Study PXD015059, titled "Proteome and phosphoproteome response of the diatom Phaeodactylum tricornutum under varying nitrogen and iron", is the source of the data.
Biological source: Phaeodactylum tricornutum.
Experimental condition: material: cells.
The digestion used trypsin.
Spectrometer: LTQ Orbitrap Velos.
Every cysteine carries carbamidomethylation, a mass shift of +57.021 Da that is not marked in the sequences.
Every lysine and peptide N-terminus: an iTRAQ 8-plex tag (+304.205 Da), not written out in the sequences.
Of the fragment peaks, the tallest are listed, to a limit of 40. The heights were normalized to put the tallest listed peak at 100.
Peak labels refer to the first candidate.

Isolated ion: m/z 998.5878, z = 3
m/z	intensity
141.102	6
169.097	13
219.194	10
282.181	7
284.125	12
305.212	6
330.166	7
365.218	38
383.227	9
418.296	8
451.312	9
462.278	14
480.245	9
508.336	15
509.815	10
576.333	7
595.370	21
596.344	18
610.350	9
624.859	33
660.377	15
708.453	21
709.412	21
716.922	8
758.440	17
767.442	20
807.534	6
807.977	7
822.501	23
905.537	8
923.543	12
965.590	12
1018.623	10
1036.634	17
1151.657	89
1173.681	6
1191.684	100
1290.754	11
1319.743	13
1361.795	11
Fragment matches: {"y1 +K": 451.312, "y2 +G": 508.336, "y3 +S": 595.370, "y4 +I": 708.453, "y5 +V": 807.534, "y7 +GT": 965.590, "y9 +PE": 1191.684, "y9 2+": 596.344, "y10 +V": 1290.754, "y11 +A": 1361.795, "b3 +SFA": 610.350, "b4 +V": 709.412, "b5 +L": 822.501, "b6 +T": 923.543, "b7 +L": 1036.634, "b8 +D": 1151.657, "b10 +PA": 1319.743, "y9-H2O": 1173.681, "b6-H2O": 905.537, "b7-H2O": 1018.623, "int(PA-CO)": 141.102, "int(PA)": 169.097, "int(PAL)": 282.181, "int(DPA)": 284.125, "int(TLD)": 330.166, "int(PALT)": 383.227, "whole tag": 305.212}
Proposed peptides:
1. SFAVLTLDPALTVAVPEGTVISGK: almost certain
Mods: only the fixed ones
Chemical formula: C123[13C]14H229N31[15N]2O40
Calculated mass: 2992.7310 Da
Precursor mass error: +3.5 ppm
Matched intensity: 72%
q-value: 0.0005
From protein: Uncharacterized protein (PTTT1_LOCUS39312, A0A8J9TIT4)
Protein's organism: Phaeodactylum tricornutum
Measured neutral mass: 2992.742 Da
Order not shown by the fragments: S1-A3, P9-A10, L11-V13, P16-E17, G18-T19